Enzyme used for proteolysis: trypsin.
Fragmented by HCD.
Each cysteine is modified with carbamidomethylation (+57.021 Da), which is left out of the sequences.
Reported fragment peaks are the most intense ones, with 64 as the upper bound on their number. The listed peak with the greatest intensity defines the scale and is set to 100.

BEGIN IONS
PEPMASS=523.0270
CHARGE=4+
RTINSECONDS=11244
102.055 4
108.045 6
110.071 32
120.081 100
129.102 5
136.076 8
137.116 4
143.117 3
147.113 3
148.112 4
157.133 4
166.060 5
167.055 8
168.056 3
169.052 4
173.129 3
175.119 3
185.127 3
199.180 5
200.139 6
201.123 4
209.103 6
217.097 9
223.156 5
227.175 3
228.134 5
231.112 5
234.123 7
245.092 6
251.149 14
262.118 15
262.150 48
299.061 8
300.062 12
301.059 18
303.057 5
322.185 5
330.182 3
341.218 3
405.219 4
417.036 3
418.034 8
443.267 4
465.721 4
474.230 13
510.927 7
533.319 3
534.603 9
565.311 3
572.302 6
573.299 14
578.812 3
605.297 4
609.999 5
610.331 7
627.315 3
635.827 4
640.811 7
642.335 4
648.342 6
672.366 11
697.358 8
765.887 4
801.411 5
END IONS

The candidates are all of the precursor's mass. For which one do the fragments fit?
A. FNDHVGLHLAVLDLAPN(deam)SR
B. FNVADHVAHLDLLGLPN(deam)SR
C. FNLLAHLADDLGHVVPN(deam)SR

Best fit: C

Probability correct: 0.99
Ions assigned: 110.071: immonium H; 120.081: immonium F; 157.133: int. LA-CO; 175.119: y1; 185.127: int. LA; 199.180: int. LL-CO; 200.139: int. NL-CO; 209.103: int. AH; 223.156: int. HL-CO; 227.175: int. LL; 228.134: int. NL; 234.123: a2; 245.092: b2-NH3; 251.149: int. HL; 262.118: b2; 262.150: y2; 322.185: int. LAH; 341.218: int. NLL; 405.219: y7 2+; 474.230: y4; 510.927: y14 3+; 534.603: y15 3+; 572.302: y16 3+; 573.299: y5; 605.297: y11 2+; 609.999: y17 3+; 610.331: y17 3+ iso1; 640.811: y12 2+; 672.366: y6; 697.358: y13 2+; 765.887: y14 2+; 801.411: y15 2+